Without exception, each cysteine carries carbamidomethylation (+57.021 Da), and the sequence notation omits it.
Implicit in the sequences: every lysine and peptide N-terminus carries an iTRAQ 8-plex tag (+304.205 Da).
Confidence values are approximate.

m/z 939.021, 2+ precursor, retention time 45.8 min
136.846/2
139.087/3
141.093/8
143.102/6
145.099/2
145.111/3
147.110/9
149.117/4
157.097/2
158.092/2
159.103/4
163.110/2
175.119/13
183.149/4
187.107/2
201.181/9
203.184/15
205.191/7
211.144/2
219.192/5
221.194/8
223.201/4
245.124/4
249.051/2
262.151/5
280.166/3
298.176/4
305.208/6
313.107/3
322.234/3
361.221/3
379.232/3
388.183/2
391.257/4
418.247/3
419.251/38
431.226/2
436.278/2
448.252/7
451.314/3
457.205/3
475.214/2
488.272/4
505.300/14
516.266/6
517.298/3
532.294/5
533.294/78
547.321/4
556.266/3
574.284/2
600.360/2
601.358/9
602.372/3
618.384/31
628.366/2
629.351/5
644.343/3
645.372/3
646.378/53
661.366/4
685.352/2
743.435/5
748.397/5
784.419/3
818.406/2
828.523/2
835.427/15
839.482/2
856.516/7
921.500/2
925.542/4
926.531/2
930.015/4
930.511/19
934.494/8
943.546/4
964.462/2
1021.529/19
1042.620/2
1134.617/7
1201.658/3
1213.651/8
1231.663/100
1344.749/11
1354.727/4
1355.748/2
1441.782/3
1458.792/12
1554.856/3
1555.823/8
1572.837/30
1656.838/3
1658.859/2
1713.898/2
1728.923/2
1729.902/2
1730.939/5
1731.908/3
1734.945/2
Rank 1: NNLPISVSSNVSVSR
ID confidence: 0.99
Not ruled out: none
Molecular formula: C72[13C]7H137N24[15N]O27; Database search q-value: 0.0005; Measured neutral mass: 1876.027 Da; Order not shown by the fragments: none
Explained peaks:
y1-NH3+	158.09
y1+	175.12
int(LP-CO)	183.15
int(SV)	187.11
int(LP)	211.14
y2-NH3+	245.12
y2+	262.15
int(PIS-H2O)	280.17
int(PIS)	298.18
y3+	361.22
int(VSSN)	388.18
a1+	391.26
b1+	419.25
y4-NH3+	431.23
y4+	448.25
a2+	505.30
b2-NH3+	516.27
b2+	533.29
y5+	547.32
a3+	618.38
b3-H2O+	628.37
b3-NH3+	629.35
y6-NH3+	644.34
b3+	646.38
y6+	661.37
b4+	743.44
y7+	748.40
y8-NH3+	818.41
a5+	828.52
y8+	835.43
b5-NH3+	839.48
b5+	856.52
b6-H2O+	925.54
b6-NH3+	926.53
prec-H2O++	930.02
prec-NH3++	930.51
y9+	934.49
b6+	943.55
y10+	1021.53
b7+	1042.62
y11+	1134.62
y12-H2O+	1213.65
y12+	1231.66
y13+	1344.75
y14+	1458.79

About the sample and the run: The specimen is from Sus scrofa domesticus. Experimental condition: run type: fraction series; strain: Duroc x Landrace x Large White crossbred; material: longissimus dorsi skeletal muscle; multiplexed diets: control (1.31% lysine), lysine deficiency (0.83% lysine), lysine rescue, pooled reference; fraction: 10. enzyme=trypsin. Tandem mass spectra were obtained on Orbitrap Fusion by means of HCD fragmentation.